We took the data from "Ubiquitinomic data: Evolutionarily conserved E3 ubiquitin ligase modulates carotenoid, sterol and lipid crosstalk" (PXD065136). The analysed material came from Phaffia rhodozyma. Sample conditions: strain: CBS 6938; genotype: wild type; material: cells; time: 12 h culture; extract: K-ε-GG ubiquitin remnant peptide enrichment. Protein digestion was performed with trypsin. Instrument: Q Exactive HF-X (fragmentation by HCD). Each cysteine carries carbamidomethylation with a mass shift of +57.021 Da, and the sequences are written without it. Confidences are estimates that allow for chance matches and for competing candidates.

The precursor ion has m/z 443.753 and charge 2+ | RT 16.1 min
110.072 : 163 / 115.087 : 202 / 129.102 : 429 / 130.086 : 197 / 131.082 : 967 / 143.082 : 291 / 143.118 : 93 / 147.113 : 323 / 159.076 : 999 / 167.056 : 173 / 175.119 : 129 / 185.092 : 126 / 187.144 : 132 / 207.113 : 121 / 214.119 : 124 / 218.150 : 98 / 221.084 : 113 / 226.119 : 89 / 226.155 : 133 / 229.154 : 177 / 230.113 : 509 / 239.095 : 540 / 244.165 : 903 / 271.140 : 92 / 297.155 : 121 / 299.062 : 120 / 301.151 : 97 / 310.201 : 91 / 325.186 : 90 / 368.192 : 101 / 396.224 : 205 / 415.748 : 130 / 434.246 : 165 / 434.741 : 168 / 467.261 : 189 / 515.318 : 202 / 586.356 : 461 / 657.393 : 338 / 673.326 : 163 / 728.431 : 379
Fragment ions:
y1 147.113
y2 244.165
y5 515.318
y6 586.356
y7 657.393
y8 728.431
b2 159.076
b3 230.113
b4 301.151
y1-H2O 129.102
y1-NH3 130.086
y2-H2O 226.155
a2 131.082
int(AA-CO) 115.087
int(AA) 143.082
int(AAA) 214.119
ID: SAAAAATVPK, probability 0.99
Mods: none
Source protein: Nuclear localization sequence binding protein (A0A0F7SMB4)
Residues: 10-19
Protein's organism: Phaffia rhodozyma
Measured neutral mass: 885.491 Da
Residues the ladder does not order: S1-A2, A6-V8